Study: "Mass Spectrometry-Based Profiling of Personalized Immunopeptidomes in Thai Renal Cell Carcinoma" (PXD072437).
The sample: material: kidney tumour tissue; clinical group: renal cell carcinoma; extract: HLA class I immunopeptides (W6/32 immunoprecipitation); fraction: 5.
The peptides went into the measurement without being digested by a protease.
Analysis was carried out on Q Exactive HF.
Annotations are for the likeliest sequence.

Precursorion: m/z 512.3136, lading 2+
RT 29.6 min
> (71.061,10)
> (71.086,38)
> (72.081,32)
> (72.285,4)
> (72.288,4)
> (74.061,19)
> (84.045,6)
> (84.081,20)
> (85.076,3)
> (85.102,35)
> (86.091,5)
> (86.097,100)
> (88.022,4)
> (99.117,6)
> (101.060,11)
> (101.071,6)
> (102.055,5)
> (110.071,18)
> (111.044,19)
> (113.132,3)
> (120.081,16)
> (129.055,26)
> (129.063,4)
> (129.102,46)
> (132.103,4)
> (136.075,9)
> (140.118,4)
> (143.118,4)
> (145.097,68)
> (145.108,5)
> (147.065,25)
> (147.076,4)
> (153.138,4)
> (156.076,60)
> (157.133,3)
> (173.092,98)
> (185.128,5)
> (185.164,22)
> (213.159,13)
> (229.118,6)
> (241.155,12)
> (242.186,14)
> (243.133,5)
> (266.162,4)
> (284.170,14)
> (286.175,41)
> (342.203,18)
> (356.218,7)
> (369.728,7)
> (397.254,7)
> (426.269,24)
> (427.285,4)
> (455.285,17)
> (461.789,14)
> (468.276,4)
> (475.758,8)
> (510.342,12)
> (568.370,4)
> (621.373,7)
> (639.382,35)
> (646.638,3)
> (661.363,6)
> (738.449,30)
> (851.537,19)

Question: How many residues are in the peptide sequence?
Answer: It contains 9 residues.

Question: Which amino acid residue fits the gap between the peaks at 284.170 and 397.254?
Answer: The distance between the peaks is 113.084, which fits the residue mass of leucine or isoleucine (L/I), 113.084.

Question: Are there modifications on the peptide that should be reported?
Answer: Modifications to report: none.

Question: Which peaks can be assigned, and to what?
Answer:
- 156.08: y1
- 284.17: y2
- 397.25: y3
- 510.34: y4
- 639.38: y5
- 738.45: y6
- 369.73: y6++
- 851.54: y7
- 426.27: y7++
- 461.79: y8++
- 173.09: b2
- 286.18: b3
- 266.16: y2-H2O
- 621.37: y5-H2O
- 74.06: a1
- 145.10: a2
- 157.13: internal-AL-CO
- 185.13: internal-AL
- 185.16: internal-LV-CO
- 213.16: internal-LV
- 229.12: internal-VE
- 242.19: internal-LK
- 243.13: internal-EL
- 342.20: internal-LVE
- 356.22: internal-ELL
- 455.29: internal-LVEL
- 72.08: V immonium
- 84.05: E-H2O immonium
- 84.08: K-NH3 immonium
- 86.10: L/I immonium
- 102.06: E immonium
- 110.07: H immonium

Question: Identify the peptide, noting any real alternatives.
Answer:
1. TALVELLKH | 99%

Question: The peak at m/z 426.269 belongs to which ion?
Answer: What appears at m/z 426.269 is y7++, namely the last 7 residues (LVELLKH), charge 2+.

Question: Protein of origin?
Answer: Albumin (ALB, P02769, Bos taurus), residues 550 to 558.